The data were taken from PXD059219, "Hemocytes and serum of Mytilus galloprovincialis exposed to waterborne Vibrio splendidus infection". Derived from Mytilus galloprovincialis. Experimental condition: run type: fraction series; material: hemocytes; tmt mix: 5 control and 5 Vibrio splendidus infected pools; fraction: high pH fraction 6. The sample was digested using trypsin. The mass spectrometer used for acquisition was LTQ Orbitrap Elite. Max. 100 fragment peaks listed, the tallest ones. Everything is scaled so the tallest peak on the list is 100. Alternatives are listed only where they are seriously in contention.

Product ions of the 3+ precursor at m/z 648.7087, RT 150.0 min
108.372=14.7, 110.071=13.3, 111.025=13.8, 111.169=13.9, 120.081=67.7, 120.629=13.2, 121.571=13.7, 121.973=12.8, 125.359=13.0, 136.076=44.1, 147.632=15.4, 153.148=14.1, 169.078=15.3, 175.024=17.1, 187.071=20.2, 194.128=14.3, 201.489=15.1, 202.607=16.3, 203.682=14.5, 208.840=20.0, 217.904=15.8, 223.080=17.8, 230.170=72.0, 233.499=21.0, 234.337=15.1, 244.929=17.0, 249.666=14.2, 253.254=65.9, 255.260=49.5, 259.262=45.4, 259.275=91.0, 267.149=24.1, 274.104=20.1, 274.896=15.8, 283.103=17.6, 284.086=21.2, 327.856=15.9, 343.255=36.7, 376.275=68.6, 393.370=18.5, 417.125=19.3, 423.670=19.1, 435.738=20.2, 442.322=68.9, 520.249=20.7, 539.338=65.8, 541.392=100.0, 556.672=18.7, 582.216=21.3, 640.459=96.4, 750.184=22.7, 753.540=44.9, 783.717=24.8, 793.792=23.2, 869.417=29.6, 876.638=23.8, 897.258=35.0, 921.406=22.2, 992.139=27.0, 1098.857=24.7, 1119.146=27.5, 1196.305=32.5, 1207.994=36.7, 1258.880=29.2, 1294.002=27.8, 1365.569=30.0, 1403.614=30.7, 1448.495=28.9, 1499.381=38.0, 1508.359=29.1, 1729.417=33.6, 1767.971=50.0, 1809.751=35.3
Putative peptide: [TMT6plex]-IVVVITDGESYYK[TMT6plex], probability 0.99
Mass error: +1.1 ppm
Bonds covered: 7 of 12
Measured neutral mass: 1943.104 Da
Residues the ladder does not order: T6-Y11
Ion assignments: 541.392 = b3; 640.459 = b4; 230.170 = whole tag; 442.322 = b2; 376.275 = y1; 539.338 = y2; 753.540 = b5; 136.076 = immonium Y; 343.255 = b1; 274.104 = int TDG